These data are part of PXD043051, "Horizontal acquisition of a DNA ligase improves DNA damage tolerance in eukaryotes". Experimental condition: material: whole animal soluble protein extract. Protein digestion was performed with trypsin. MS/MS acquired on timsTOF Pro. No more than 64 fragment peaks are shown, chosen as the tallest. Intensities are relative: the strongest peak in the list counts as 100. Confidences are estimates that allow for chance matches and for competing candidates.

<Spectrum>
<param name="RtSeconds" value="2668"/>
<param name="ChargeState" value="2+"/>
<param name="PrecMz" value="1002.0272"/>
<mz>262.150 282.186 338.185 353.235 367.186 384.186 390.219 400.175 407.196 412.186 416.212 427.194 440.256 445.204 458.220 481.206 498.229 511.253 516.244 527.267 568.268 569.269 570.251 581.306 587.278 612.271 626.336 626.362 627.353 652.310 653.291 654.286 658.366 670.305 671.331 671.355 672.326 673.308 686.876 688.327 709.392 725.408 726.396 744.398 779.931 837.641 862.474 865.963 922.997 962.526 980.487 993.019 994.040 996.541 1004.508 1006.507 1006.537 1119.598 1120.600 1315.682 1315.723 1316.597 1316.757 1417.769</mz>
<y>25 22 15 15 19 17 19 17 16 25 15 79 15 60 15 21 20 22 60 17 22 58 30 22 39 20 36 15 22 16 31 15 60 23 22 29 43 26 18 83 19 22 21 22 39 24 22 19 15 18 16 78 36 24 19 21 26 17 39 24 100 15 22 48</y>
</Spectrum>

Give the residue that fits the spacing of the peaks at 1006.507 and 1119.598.
They sit 113.091 apart, and that matches leucine or isoleucine (L/I) (residue mass 113.084).

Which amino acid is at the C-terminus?
R (arginine).

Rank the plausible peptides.
1. SANTAAATPVLGSHVVHQSR | 99%

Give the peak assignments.
262.150	y2
427.194	b5-H2O
445.204	b5
498.229	b6-H2O
516.244	b6
527.267	y4
569.269	b7-H2O
570.251	b7-NH3
587.278	b7
626.336	y5
658.366	y12²⁺
670.305	b8-H2O
688.327	b8
725.408	y6
744.398	y14²⁺
779.931	y15²⁺
862.474	y7
865.963	y17²⁺
922.997	y18²⁺
980.487	b11-NH3
993.019	prec-H2O²⁺
1006.507	y9
1119.598	y10
1315.723	y12